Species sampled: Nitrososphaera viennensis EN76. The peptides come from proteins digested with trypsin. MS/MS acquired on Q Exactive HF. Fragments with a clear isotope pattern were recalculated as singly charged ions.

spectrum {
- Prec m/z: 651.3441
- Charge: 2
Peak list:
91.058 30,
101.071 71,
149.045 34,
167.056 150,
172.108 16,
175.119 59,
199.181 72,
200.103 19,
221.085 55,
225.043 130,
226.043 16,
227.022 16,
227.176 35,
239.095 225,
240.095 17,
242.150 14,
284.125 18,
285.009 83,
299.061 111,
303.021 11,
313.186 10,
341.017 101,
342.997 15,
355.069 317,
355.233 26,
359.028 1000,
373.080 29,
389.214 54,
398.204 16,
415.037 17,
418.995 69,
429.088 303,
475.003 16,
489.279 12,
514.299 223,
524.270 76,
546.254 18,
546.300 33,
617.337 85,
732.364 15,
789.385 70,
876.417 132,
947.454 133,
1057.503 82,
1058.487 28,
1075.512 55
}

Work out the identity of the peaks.
101.071 Imm-Q, 175.119 y1+, 199.181 a2+, 227.176 b2+, 313.186 LQA internal, 355.233 b3+, 489.279 y4+, 546.300 y5+, 617.337 y6+, 732.364 y7+, 789.385 y8+, 876.417 y9+, 947.454 y10+, 1057.503 y11-H2O+, 1058.487 y11-NH3+, 1075.512 y11+

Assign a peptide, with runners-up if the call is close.
LLQASGDAGSQVR, high